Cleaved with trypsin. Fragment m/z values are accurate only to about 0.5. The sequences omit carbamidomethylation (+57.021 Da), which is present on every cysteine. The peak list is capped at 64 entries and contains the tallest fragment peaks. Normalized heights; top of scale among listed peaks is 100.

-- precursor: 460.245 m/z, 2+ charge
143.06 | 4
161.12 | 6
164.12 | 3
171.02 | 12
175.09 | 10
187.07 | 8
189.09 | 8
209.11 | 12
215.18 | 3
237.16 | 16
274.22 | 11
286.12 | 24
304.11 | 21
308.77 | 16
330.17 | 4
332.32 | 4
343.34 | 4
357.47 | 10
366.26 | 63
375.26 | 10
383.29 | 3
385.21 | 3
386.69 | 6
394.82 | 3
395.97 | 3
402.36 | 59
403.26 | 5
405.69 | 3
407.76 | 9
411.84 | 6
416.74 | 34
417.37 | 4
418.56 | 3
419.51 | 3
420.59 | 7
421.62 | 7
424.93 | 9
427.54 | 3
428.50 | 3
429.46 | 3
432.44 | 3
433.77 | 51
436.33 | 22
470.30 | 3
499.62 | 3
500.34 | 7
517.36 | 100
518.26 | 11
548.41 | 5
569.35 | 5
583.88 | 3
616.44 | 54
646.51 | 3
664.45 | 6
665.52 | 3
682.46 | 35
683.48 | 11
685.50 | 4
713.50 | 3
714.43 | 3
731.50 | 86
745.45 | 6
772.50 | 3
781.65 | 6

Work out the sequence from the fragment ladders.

The neutral mass of the precursor (m/z 460.245, 2+) is 918.475 Da.

y ions, from the C-terminus, starting at water plus a proton (19.018):
y1 175.09: +156.07 = R
y2 274.22: +99.13 = V
y3 402.36: +128.14 = K/Q
y4 517.36: +115.00 = D
y5 616.44: +99.08 = V
y6 731.50: +115.06 = D
End of the y ladder to MH+: 187.98 = perhaps G + M, or S + T (order unknown)

b ladder (N-terminus first), start = proton (1.007):
b2 189.09: +188.08 = perhaps G + M, or S + T (order unknown)
b3 304.11: +115.02 = D
b4 403.26: +99.15 = V
b5 518.26: +115.00 = D
b7 745.45: +227.19 = perhaps A + R, or K/Q + V, or L/I + N (order unknown)
What remains between the final b ion and the whole peptide (MH+, less water)? 156.02 = R

That gives [gap 188.08]DVD(K/Q)VR; these steps do not settle the rest.

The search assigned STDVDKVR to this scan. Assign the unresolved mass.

188.08 = ST (calculated 188.080)
Its calculated mass is 918.477 Da, and the precursor gives 918.475.

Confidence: 99%
Fragment matches:
175.09	y1
274.22	y2
402.36	y3
517.36	y4
616.44	y5
308.77	y5(2+)
731.50	y6
366.26	y6(2+)
416.74	y7(2+)
189.09	b2
304.11	b3
403.26	b4
518.26	b5
745.45	b7
713.50	y6-H2O
714.43	y6-NH3
357.47	y6-H2O(2+)
407.76	y7-H2O(2+)
171.02	b2-H2O
286.12	b3-H2O
161.12	a2
375.26	a4